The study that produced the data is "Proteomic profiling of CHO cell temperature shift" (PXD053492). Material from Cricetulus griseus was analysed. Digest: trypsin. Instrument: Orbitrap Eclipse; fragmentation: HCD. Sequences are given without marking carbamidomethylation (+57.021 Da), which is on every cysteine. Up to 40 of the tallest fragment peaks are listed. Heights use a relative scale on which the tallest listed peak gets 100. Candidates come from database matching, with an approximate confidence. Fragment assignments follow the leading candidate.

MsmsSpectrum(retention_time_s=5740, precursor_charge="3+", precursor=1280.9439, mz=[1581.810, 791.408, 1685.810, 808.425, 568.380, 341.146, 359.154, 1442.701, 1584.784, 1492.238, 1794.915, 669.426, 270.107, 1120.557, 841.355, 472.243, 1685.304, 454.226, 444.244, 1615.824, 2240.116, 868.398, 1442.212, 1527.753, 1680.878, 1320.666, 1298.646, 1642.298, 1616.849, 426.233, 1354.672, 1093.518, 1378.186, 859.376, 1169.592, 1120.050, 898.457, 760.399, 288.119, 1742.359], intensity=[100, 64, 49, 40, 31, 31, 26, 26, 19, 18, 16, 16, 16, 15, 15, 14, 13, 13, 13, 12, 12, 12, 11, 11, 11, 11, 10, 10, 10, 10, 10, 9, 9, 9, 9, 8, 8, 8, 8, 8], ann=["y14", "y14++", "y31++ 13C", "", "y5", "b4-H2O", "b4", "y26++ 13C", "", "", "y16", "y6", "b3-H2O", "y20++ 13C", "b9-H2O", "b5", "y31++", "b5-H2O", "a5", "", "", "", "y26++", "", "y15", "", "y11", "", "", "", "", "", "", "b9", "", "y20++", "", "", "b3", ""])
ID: EGTAISDNAVEDSSIISEEVNVPSVEEQQDTPPVKK
Estimated confidence: fairly high, 90%
Modified residues: none; Molecular formula: C161H262N42O66; Intensity explained: 70%; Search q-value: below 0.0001; From protein: Aspartyl/asparaginyl beta-hydroxylase (Asph, A0A8C2MVD9); Neutral mass: 3839.810 Da; Stretches of unproven order: E1-T3, S6-A9, E11-I16, S17-V20, P23-V25, E26-D30, P32-K36